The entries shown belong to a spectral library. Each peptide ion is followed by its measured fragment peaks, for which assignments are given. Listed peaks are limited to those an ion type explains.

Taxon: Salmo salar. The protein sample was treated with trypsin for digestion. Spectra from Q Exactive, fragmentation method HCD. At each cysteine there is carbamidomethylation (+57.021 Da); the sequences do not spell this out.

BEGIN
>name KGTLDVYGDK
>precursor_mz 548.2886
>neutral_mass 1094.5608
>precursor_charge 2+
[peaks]
[101.108, 5%] a1
[129.102, 100%] y1-H2O
[130.087, 24%] y1-NH3
[136.076, 16%] imm. Y
[147.113, 37%] y1
[159.077, 9%] int GT
[169.097, 10%] b2-NH3
[186.124, 12%] b2
[262.140, 10%] y2
[319.162, 27%] y3
[482.224, 23%] y4
[498.257, 4%] b5-NH3
[539.777, 23%] p-NH3²⁺
[581.289, 16%] y5
[596.339, 5%] b6-H2O
[614.355, 6%] b6
[696.316, 13%] y6
[809.402, 7%] y7
[949.453, 7%] b9
[967.475, 30%] y9
END
How sure: confident

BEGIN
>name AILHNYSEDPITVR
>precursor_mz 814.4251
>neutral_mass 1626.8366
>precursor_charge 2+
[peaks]
[110.072, 65%] imm. H
[157.134, 17%] a2
[175.119, 17%] y1
[185.128, 19%] b2
[223.155, 9%] int LH-CO
[251.150, 24%] int LH
[252.109, 19%] int HN
[365.193, 7%] int LHN
[407.277, 13%] a4
[435.272, 13%] b4
[549.315, 7%] b5
[585.372, 100%] y5
[665.823, 23%] y11²⁺
[700.400, 5%] y6
[712.375, 5%] b6
[722.367, 5%] y12²⁺
[916.473, 16%] y8
[1043.478, 10%] b9
[1079.537, 18%] y9
[1193.579, 32%] y10
[1330.647, 7%] y11
END
How sure: confident

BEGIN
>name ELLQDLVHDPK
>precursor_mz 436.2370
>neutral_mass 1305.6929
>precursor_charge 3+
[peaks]
[101.071, 5%] imm. Q
[101.107, 3%] imm. K
[102.055, 3%] a1
[110.071, 12%] imm. H
[129.102, 25%] y1-H2O
[130.086, 8%] y1-NH3
[147.112, 23%] y1
[201.123, 3%] int DL-CO
[215.138, 25%] a2
[225.122, 9%] b2-H2O
[226.154, 21%] y2-H2O
[229.118, 3%] int DL
[237.134, 3%] int VH
[242.149, 6%] int LQ
[243.133, 6%] b2
[244.094, 4%] int QD
[244.165, 100%] y2
[253.093, 38%] int HD
[338.207, 2%] b3-H2O
[352.161, 11%] int VHD
[357.176, 9%] int LQD
[465.247, 7%] int DLVH
[496.251, 3%] y4
[823.425, 4%] y7
END
How sure: confident

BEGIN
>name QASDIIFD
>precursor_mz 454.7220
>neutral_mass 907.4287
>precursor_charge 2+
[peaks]
[120.081, 100%] imm. F
[134.045, 9%] y1
[200.103, 4%] b2
[274.103, 4%] int ASD
[281.113, 18%] y2
[316.150, 2%] int SDI
[384.151, 8%] b4-H2O
[385.133, 6%] b4-NH3
[387.186, 4%] int ASDI
[402.161, 5%] b4
[487.252, 3%] a5
[497.235, 6%] b5-H2O
[515.246, 6%] b5
END
How sure: confident

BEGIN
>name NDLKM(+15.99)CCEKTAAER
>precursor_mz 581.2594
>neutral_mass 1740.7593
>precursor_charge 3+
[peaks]
[175.119, 54%] y1
[202.082, 28%] a2
[213.051, 17%] b2-NH3
[230.077, 83%] b2
[343.160, 18%] b3
[375.199, 16%] y3
[446.232, 29%] y4
[504.901, 40%] y12³⁺
[543.246, 15%] y13³⁺
[543.579, 19%] y13³⁺ M+1
[547.282, 80%] y5
[559.927, 49%] p-CH4SO³⁺
[562.742, 31%] y9²⁺
[575.583, 24%] p-NH3³⁺
[604.262, 100%] y10-CH4SO²⁺
[636.256, 42%] y10²⁺
[668.306, 55%] y11-CH4SO²⁺
[675.371, 18%] y6
[700.308, 26%] y11²⁺
[804.417, 11%] y7
[964.452, 20%] y8
[1124.476, 12%] y9
END
How sure: confident